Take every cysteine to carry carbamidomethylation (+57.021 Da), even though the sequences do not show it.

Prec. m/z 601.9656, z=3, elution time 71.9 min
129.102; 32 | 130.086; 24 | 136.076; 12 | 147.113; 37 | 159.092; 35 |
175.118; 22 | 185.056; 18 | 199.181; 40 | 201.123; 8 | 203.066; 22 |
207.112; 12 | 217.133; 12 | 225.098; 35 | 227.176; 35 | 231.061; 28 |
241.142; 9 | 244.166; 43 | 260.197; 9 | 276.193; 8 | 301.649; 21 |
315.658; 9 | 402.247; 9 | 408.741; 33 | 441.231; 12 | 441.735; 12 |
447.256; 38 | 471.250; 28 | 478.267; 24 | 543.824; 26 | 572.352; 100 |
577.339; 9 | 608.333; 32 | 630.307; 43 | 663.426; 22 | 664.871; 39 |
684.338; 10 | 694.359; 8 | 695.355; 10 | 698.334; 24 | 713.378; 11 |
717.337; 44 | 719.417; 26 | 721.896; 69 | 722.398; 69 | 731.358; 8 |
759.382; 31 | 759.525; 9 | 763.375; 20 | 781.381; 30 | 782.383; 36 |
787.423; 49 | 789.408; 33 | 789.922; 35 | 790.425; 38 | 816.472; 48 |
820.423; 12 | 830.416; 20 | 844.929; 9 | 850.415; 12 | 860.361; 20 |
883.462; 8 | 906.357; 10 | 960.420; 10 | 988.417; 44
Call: DDMNIRDQPFGIQVR
How sure: almost certain
Alternative assignments: nothing close
PTMs: none
Chemical formula: C76H122N24O25S
Calculated mass: 1802.8734 Da
Error: +0.9 ppm
Intensity explained: 39%
Bond coverage: 11 of 14
From protein: Corepressor interacting with RBPJ 1 (CIR1, Q86X95)
Organism: Homo sapiens
Stretches of unproven order: R6-D7, G11-I12, Q13-V14
Annotation: 175.118 [y1] | 203.066 [a2] | 231.061 [b2] | 402.247 [y3] | 408.741 [y7++] | 572.352 [y5] | 608.333 [y10++] | 664.871 [y11++] | 713.378 [y12-NH3++] | 719.417 [y6] | 721.896 [y12++] | 722.398 [y12++ M+1] | 787.423 [y13++] | 816.472 [y7] | 844.929 [y14++] | 860.361 [b7] | 960.420 [a8] | 988.417 [b8]

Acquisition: The sample was taken from Homo sapiens. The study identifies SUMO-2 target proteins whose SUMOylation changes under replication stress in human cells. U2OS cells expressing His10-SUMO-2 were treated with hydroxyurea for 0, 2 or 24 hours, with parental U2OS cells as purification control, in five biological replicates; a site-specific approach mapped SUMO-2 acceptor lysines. Sample conditions: strain: U2OS; extract: His10-SUMO-2 conjugate purification (denaturing). Proteins were subjected to digestion with trypsin. Acquired with HCD fragmentation.